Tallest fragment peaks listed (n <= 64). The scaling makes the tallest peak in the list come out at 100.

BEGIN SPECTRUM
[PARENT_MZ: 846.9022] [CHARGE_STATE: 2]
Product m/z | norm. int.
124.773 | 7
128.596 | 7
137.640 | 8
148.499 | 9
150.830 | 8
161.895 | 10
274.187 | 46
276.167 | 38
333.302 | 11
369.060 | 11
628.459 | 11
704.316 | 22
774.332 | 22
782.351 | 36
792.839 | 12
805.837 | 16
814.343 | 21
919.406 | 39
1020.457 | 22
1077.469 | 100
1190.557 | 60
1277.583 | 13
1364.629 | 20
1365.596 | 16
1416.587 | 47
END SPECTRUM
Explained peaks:
y6: 704.32
y9 +GSA: 919.41
y10 +T: 1020.46
y11 +G: 1077.47
y12 +L: 1190.56
y13 +S: 1277.58
y14 +S: 1364.63
Putative peptide: LSQSSLGTGSAGPC[Carbamidomethyl]QSR
Confidence in the match: 90%
Mods: carbamidomethylation on C14; Calculated mass: 1691.7897 Da; Intensity explained: 45%; Bonds covered: 7 of 16; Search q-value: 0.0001; From protein: Myotubularin-related protein 10-B (LOC113503600, A0A7E5WL24); Protein positions: 554-570; Protein's organism: Trichoplusia ni; Measured neutral mass: 1691.790 Da

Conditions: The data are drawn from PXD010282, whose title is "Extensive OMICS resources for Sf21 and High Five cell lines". The study's record names Spodoptera frugiperda and Trichoplusia ni. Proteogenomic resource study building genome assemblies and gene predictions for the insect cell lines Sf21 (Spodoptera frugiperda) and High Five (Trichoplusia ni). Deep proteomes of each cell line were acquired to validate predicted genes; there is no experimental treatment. The protease here was trypsin. Charge deconvolution was applied to those fragments whose charge was readable.